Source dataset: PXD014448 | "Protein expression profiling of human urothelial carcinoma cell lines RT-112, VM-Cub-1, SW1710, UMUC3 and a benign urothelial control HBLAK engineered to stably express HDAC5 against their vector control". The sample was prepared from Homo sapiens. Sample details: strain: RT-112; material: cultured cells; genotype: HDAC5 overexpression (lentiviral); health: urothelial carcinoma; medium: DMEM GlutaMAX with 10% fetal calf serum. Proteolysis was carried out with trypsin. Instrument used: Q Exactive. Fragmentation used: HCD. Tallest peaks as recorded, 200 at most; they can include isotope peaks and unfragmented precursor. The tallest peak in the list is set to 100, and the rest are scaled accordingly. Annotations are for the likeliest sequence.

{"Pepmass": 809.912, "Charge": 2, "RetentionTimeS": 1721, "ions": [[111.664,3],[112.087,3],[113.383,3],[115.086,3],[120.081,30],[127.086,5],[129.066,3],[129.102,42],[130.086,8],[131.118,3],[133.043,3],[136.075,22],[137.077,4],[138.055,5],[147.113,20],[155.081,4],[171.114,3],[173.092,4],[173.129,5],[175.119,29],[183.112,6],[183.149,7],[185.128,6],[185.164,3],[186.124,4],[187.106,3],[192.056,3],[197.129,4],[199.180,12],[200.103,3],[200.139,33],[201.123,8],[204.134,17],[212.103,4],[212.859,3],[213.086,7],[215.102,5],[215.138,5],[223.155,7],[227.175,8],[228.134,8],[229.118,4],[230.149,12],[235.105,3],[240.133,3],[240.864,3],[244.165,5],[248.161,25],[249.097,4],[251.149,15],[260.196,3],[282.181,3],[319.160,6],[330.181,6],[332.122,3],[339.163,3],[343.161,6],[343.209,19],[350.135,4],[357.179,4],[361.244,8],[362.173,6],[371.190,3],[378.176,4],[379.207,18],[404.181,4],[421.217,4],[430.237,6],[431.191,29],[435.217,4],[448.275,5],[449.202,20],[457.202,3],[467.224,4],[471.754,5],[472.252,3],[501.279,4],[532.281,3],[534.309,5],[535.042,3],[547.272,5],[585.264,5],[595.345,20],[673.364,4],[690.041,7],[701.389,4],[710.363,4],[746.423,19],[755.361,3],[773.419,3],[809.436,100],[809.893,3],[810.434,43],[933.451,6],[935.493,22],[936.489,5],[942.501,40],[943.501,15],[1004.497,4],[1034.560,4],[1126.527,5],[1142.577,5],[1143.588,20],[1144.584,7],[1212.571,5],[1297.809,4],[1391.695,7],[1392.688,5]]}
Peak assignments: 200.139 (a2) | 175.119 (y1) | 935.493 (y9) | 136.075 (immonium Y) | 343.209 (y3) | 228.134 (b2) | 1391.695 (y13) | 343.161 (b3) | 430.237 (y4) | 1392.688 (y13 iso1) | 585.264 (b5) | 936.489 (y9 iso1) | 673.364 (y7) | 357.179 (int(TASP)) | 1034.560 (y10) | 137.077 (immonium Y iso1) | 501.279 (y5) | 112.087 (immonium R-NH3) | 457.202 (b4) | 129.066 (b1)
Ranked matches:
1. [+57.0215]-AVDNQVYVATASPAR (prob. 90%)
Elemental formula: C69H111N21O24; Matched intensity: 20%; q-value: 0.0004